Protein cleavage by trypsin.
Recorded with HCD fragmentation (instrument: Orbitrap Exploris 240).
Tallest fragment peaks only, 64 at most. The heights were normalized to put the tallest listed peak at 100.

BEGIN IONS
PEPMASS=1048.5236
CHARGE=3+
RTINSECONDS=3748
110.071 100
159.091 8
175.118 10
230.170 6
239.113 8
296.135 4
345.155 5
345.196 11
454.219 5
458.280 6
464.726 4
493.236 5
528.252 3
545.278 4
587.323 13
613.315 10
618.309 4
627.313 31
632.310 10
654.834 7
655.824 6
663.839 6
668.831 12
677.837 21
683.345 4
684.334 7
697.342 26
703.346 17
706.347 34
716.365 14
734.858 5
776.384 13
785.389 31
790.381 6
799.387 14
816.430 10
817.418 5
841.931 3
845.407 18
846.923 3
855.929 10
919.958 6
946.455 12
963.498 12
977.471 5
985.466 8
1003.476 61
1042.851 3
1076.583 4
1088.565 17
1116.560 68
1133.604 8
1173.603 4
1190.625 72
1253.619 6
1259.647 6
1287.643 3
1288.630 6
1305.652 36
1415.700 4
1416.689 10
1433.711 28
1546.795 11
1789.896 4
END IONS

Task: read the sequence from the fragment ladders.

With m/z 1048.5236 and charge 3+, the precursor has a neutral mass of 3142.549 Da.

y ions in order from the C-terminus, measured from water plus a proton (19.018):
y1 175.118: +156.100 = R
y(n) 545.278: +370.160 = a gap of unknown composition
y(n) 632.310: +87.032 = S
y(n) 703.346: +71.036 = A
y(n) 816.430: +113.084 = L/I
y(n) 963.498: +147.068 = F
y(n) 1076.583: +113.085 = L/I
y(n) 1133.604: +57.021 = G
y(n) 1190.625: +57.021 = G
y(n) 1305.652: +115.027 = a mass that would fit D
y(n) 1433.711: +128.059 = Q
y(n) 1546.795: +113.084 = L/I
y(n) 1789.896: +243.101 = a gap (could be D + Q, or E + N, or G + W, in either order)
Subtract the last y ion from the whole peptide (MH+): 1353.66 = a gap of unknown composition

Stepping through the b ions from the N-terminus, beginning from a proton (1.007):
b1 345.196: +344.189 = D with the terminal +229.16
b2 458.280: +113.084 = L/I
b3 587.323: +129.043 = E
b4 716.365: +129.042 = E
b5 845.407: +129.042 = E
b6 946.455: +101.048 = T
b7 1003.476: +57.021 = G
b8 1116.560: +113.084 = L/I
b9 1253.619: +137.059 = H

Given the precursor mass, the b ion at 1253.619 and the y ion at 1789.896 break bonds that are 101.05 apart: T

The steps fix [TMT6plex]-DLEEETGLHT[243.101]LQ[115.027]GGLFLAS[370.160]R, where a mass stands for residues that they leave open. L = Leu or Ile.

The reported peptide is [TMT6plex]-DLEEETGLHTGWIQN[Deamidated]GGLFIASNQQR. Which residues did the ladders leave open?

243.101 Da is GW, whose residues add up to 243.101.
115.027 Da is N[Deamidated], whose residues add up to 115.027.
370.160 Da is NQQ, whose residues add up to 370.160.
Whole peptide: calculated 3142.552 Da, measured 3142.549.

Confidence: 0.99
Fragment annotation:
y1: 175.118
y4: 545.278
y5: 632.310
y6: 703.346
y7: 816.430
y8: 963.498
y9: 1076.583
y10: 1133.604
y11: 1190.625
y12: 1305.652
y13: 1433.711
y14: 1546.795
y16: 1789.896
b1: 345.196
b2: 458.280
b3: 587.323
b4: 716.365
b5: 845.407
b6: 946.455
b7: 1003.476
b8: 1116.560
b9: 1253.619
b9++: 627.313
b10++: 677.837
b11++: 706.347
b12++: 799.387
b13++: 855.929
b14++: 919.958
b15++: 977.471
y4-NH3: 528.252
y11-NH3: 1173.603
y12-H2O: 1287.643
y12-NH3: 1288.630
y13-H2O: 1415.700
y13-NH3: 1416.689
b7-H2O: 985.466
b9-H2O++: 618.309
b10-H2O++: 668.831
b11-H2O++: 697.342
b12-H2O++: 790.381
b13-H2O++: 846.923
a5: 817.418
a8: 1088.565
parent-NH3+++: 1042.851
int HT: 239.113
int HTG: 296.135
int TGW: 345.155
imm H: 110.071
imm W: 159.091
whole tag: 230.170